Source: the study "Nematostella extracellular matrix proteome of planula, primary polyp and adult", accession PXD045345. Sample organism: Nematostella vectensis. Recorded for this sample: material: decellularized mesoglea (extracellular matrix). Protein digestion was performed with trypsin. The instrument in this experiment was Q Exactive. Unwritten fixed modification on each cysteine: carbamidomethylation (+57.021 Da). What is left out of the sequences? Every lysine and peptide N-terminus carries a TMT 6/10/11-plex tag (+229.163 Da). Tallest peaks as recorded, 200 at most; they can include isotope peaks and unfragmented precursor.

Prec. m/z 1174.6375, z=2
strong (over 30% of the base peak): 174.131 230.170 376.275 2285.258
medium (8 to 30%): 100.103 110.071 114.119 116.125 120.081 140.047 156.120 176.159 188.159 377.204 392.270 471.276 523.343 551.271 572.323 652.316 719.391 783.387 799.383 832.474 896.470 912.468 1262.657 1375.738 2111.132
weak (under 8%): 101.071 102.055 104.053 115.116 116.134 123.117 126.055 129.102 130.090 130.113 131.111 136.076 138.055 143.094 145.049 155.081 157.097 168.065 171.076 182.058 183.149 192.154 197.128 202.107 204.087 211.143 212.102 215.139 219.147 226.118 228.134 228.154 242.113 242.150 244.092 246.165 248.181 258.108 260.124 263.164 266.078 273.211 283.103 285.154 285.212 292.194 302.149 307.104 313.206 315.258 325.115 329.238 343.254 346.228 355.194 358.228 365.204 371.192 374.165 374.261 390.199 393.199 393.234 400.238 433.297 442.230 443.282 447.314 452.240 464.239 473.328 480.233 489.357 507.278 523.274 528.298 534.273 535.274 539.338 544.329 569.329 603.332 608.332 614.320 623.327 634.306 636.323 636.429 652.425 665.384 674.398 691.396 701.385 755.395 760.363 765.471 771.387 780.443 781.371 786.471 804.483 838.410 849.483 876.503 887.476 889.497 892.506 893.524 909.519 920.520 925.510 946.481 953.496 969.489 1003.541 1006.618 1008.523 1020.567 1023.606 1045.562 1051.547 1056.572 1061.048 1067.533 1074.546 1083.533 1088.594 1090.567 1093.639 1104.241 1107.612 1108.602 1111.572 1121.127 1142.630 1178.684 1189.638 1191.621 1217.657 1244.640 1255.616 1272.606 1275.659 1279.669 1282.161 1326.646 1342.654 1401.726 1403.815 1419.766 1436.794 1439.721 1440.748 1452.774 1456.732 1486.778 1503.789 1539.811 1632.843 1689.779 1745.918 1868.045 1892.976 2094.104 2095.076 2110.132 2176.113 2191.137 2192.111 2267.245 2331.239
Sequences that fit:
1. M[Dioxidation]SATFIGNSTAIQELFK	90%
Modified residues: dioxidation on M1
Chemical formula: C99[13C]8H172N22[15N]2O32S
Calculated monoisotopic mass: 2347.2499 Da
Cleavages seen: 15 of 16
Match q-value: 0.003
Precursor neutral mass: 2347.260 Da
Matched peaks:
tag ion	230.17
y1	376.28
immonium F	120.08
b5	799.38
b4	652.32
y2	523.34
b6	912.47
b3	551.27
b1	393.20
y11	1436.79
y5	893.52
y3	636.43
b2	480.23
b5-H2O	781.37
b8	1083.53
immonium Q	101.07
b7	969.49
a5	771.39
a2	452.24
y4	765.47
y5-NH3	876.50
immonium E	102.06
a3	523.27
y11-NH3	1419.77
b4-H2O	634.31
y8	1178.68
b11	1342.65
a1	365.20
y6	1006.62
immonium M	104.05